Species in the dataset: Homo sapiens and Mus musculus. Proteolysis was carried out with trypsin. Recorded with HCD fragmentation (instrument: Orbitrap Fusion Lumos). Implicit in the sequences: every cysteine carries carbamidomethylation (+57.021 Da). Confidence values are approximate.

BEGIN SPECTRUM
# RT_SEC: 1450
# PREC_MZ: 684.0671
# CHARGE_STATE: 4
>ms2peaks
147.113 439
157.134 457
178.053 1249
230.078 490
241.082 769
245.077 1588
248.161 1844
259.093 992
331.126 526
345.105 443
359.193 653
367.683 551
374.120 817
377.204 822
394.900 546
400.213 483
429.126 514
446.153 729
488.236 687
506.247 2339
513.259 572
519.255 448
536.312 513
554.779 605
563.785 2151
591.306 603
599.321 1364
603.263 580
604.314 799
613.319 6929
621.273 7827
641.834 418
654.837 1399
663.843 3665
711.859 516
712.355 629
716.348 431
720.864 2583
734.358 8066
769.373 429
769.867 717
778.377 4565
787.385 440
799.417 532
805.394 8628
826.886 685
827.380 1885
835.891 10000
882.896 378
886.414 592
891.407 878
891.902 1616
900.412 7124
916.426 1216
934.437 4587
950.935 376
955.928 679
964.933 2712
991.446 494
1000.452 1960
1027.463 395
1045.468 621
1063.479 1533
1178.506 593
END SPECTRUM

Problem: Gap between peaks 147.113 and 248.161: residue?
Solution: The match is threonine (T): gap 101.048, residue mass 101.048.

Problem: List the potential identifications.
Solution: KASNGNARPETVTNDDEEALDEETK, 0.99

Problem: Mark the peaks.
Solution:
147.113: y1
248.161: y2
377.204: y3
506.247: y4
621.273: y5
734.358: y6
367.683: y6 2+
805.394: y7
934.437: y8
1063.479: y9
1178.506: y10
799.417: b8
400.213: b8 2+
513.259: b10 2+
563.785: b11 2+
613.319: b12 2+
663.843: b13 2+
720.864: b14 2+
778.377: b15 2+
519.255: b15 3+
835.891: b16 2+
900.412: b17 2+
964.933: b18 2+
1000.452: b19 2+
359.193: y3-H2O
488.236: y4-H2O
603.263: y5-H2O
716.348: y6-H2O
787.385: y7-H2O
916.426: y8-H2O
1045.468: y9-H2O
554.779: b11-H2O 2+
604.314: b12-H2O 2+
654.837: b13-H2O 2+
711.859: b14-H2O 2+
712.355: b14-NH3 2+
769.373: b15-H2O 2+
769.867: b15-NH3 2+
826.886: b16-H2O 2+
827.380: b16-NH3 2+
891.407: b17-H2O 2+
891.902: b17-NH3 2+
955.928: b18-H2O 2+
991.446: b19-H2O 2+
230.078: ND internal
241.082: EE-H2O internal
245.077: DE internal
259.093: EE internal
331.126: TND internal
345.105: NDD internal
374.120: DEE internal
446.153: TNDD internal

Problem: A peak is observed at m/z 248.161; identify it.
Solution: You are looking at y2 at m/z 248.161, which corresponds to the last 2 residues (TK), charge 1+.